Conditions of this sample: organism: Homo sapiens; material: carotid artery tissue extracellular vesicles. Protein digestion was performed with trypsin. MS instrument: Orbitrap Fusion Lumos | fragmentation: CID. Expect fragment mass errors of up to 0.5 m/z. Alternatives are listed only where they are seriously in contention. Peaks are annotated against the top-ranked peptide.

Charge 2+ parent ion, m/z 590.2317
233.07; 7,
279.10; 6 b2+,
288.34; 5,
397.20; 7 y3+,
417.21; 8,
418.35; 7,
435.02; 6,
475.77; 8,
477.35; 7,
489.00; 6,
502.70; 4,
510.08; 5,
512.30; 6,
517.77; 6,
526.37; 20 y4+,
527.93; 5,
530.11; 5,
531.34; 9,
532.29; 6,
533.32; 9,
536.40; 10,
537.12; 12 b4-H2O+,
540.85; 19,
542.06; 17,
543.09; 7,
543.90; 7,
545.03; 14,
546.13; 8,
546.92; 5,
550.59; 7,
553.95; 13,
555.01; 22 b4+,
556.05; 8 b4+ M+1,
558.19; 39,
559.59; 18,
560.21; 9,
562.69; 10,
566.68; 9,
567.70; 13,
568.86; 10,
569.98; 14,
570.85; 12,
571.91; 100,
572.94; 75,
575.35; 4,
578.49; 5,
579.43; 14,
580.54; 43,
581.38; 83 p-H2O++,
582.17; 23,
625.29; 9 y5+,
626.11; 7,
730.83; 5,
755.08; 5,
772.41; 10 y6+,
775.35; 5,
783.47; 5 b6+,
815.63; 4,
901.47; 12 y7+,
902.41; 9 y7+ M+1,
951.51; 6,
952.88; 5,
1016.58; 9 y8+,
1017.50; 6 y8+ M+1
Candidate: YDEM[Oxidation]VESM[Dioxidation]K, 85% or other, 15%
Modified residues: oxidation on M4 and dioxidation on M8
Formula: C47H74N10O21S2
Calculated mass: 1178.4471 Da
Error: +1.4 ppm
Share of listed intensity explained: 25%
Bond coverage: 6 of 8
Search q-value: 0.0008
Source protein: 14-3-3 protein epsilon (YWHAE, P62258)
Position in protein: 20-28
Protein's organism: Homo sapiens
Order not fixed by the main ion series: S7-K9